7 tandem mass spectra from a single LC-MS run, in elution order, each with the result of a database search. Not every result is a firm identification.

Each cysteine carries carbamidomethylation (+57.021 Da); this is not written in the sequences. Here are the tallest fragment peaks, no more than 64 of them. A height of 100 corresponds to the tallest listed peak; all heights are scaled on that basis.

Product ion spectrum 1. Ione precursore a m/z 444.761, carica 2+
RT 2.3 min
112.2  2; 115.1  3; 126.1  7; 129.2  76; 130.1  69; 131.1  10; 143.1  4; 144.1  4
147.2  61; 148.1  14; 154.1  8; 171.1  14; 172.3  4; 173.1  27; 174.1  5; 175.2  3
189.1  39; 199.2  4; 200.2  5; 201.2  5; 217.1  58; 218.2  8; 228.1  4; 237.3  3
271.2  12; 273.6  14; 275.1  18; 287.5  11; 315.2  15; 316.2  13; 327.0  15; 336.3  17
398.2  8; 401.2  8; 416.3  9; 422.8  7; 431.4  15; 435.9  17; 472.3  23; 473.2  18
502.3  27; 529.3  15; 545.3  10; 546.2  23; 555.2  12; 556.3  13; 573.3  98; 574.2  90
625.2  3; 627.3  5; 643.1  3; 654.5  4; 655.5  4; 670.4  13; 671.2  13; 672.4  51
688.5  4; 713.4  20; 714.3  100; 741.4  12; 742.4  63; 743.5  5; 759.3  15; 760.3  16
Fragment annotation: 147.2 [y(1) +K], 275.1 [y(2) +K], 431.4 [y(4) +GV], 502.3 [y(5) +A], 573.3 [y(6) +A], 672.4 [y(7) +V], 401.2 [y(8)²⁺ +E], 217.1 [b(2) +SE], 742.4 [b(8)], 556.3 [y(6)-NH3], 654.5 [y(7)-H2O], 199.2 [b(2)-H2O], 189.1 [a(2)], 435.9 [prec-H2O²⁺], 743.5 [b(8)+i]
ID: SEVAAGVKK - 0.95
Formula: C38H69N11O13; Theoretical neutral mass: 887.5076 Da; Intensity explained: 38%; Backbone bonds with an ion: 7 of 8

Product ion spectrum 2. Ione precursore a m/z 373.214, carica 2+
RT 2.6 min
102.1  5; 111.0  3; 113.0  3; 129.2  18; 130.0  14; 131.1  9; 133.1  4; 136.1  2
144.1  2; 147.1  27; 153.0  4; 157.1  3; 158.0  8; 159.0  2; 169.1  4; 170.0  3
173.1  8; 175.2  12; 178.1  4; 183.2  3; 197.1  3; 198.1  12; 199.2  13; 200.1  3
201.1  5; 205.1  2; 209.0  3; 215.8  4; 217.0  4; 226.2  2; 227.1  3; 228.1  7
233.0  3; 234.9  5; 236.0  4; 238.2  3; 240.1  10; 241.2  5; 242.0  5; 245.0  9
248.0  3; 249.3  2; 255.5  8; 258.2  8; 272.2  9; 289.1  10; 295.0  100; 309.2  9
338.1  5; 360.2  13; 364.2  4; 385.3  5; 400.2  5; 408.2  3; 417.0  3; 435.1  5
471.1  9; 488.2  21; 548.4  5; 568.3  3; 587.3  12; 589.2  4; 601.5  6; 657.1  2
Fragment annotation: 147.1 [y(1) +K], 488.2 [y(5)], 309.2 [y(6)²⁺ +E], 258.2 [b(2) +QE], 471.1 [b(5) +AAA], 240.1 [b(2)-H2O]
ID: QEAAAKK - 0.80

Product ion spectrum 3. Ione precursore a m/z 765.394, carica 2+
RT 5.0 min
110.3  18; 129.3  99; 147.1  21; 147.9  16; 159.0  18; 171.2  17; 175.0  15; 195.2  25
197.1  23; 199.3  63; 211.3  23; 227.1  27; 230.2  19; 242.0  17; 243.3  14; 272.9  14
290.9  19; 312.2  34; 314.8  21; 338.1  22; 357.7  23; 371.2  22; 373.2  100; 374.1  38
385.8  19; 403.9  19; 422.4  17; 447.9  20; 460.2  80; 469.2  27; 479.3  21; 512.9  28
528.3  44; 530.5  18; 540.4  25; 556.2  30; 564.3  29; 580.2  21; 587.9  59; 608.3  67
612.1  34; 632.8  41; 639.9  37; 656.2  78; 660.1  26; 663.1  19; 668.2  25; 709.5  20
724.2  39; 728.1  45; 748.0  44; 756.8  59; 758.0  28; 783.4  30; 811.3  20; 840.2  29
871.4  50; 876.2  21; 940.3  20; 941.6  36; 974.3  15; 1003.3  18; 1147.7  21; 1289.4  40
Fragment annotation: none made
ID: no reliable match

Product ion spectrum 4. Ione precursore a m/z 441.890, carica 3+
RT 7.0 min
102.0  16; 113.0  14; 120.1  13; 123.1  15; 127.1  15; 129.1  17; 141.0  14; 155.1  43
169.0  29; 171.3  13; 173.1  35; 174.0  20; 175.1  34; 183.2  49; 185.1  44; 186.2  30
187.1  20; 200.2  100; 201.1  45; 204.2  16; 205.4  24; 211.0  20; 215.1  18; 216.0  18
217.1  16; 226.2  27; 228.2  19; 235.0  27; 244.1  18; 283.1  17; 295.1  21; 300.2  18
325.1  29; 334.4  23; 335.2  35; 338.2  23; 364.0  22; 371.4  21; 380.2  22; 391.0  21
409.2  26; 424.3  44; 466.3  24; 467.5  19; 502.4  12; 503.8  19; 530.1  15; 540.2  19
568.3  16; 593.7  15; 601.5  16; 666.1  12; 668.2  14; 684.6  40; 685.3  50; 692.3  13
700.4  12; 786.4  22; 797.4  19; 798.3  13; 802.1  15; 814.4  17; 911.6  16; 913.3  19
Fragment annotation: none made
ID: unidentified

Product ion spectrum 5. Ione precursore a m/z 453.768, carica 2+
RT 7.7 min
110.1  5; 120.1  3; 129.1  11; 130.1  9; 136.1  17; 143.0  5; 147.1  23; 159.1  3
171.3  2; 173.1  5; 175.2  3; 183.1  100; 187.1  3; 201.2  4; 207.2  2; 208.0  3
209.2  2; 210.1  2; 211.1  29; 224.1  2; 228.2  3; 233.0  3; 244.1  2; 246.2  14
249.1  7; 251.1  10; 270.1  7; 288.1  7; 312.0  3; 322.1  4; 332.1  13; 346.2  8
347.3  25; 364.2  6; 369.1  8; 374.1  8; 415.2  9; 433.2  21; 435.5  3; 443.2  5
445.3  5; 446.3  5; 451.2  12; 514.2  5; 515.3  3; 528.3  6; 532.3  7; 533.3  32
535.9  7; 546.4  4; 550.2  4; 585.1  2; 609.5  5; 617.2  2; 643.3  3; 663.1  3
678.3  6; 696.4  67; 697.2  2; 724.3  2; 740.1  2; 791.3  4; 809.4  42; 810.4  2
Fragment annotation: 147.1 [y(1) +K], 246.2 [y(2) +V], 347.3 [y(3) +T], 533.3 [y(5) +SV], 696.4 [y(6) +Y], 809.4 [y(7) +L], 211.1 [b(2) +PL], 374.1 [b(3) +Y], 129.1 [y(1)-H2O], 228.2 [y(2)-H2O], 443.2 [b(4)-H2O], 643.3 [b(6)-H2O], 183.1 [a(2)], 346.2 [a(3)], 433.2 [a(4)], 532.3 [a(5)], 136.1 [immonium Y], 810.4 [y(7)+i]
ID: PLYSVTVK - 0.98
Formula: C43H71N9O12; Theoretical neutral mass: 905.5222 Da; Intensity explained: 66%; Backbone bonds with an ion: 6 of 7

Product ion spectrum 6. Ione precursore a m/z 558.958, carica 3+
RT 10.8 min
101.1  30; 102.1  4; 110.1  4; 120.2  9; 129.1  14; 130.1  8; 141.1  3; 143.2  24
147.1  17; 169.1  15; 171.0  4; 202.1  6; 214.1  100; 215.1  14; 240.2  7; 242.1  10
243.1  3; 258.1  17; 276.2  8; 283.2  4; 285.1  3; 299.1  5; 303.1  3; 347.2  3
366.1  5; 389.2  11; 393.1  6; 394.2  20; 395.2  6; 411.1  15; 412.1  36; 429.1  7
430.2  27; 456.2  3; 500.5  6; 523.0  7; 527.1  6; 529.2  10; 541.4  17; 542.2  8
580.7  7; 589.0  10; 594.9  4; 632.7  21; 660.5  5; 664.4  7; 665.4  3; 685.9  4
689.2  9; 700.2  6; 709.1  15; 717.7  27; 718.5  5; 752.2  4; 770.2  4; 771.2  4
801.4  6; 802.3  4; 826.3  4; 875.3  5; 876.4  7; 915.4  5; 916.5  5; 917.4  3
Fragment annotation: none made
ID: no confident match

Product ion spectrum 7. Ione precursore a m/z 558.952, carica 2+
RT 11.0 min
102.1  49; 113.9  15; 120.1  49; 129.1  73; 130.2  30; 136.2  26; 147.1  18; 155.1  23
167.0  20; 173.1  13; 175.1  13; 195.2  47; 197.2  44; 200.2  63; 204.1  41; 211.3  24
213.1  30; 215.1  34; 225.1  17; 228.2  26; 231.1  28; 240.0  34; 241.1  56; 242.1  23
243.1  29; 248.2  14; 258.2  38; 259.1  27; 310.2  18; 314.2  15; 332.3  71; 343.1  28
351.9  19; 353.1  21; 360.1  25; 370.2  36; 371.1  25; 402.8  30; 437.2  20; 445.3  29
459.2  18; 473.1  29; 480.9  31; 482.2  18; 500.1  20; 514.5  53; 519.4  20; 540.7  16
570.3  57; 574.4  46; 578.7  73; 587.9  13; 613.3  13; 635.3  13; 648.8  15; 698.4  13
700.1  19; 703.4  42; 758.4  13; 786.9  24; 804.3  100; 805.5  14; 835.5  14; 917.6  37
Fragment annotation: none made
ID: none found

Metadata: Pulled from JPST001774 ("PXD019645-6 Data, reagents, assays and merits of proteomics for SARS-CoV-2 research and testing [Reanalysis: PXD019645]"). Cell line lysates digested to peptides, analysed on an Orbitrap Fusion Lumos; includes stable isotope labelled and PRM assays; these runs are reprocessed search results. The protein sample was treated with trypsin for digestion. Data acquired on Orbitrap Fusion Lumos. Low-resolution MS/MS; allow 0.5 m/z on fragment masses.